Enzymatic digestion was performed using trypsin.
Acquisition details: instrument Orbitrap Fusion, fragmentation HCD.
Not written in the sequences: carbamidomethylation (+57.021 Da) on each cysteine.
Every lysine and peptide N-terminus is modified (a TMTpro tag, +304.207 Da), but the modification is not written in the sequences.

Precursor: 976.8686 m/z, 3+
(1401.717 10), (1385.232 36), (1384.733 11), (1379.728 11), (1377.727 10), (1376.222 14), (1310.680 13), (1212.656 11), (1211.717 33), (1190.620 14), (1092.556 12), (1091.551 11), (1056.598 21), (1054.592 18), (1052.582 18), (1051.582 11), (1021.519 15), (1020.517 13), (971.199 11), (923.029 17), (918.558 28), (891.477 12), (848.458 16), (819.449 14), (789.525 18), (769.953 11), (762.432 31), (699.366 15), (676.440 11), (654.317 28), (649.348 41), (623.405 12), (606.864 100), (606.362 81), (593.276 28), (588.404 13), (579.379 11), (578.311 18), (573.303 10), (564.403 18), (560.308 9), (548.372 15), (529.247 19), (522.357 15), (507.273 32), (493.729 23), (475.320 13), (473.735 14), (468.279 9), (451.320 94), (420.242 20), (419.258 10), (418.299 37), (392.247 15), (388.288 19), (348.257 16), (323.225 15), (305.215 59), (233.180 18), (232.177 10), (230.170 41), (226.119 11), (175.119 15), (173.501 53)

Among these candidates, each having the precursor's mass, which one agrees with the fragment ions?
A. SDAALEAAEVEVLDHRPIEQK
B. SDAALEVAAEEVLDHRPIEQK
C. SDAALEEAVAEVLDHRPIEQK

C, sequence SDAALEEAVAEVLDHRPIEQK. How many b and y ions does each candidate match? 12 for A, 12 for B and 15 for C.

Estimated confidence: 99%
Assigned peaks: y1 (451.320); y2 (579.379); y5 (918.558); y7 (1211.717); y7++ (606.362); y10++ (769.953); b1 (392.247); b2 (507.273); b3 (578.311); b4 (649.348); b5 (762.432); b6 (891.477); b7 (1020.517); b8 (1091.551); b9 (1190.620); parent-NH3+++ (971.199); cleaved tag (305.215); y7++ iso1 (606.864); b7 iso1 (1021.519); b8 iso1 (1092.556)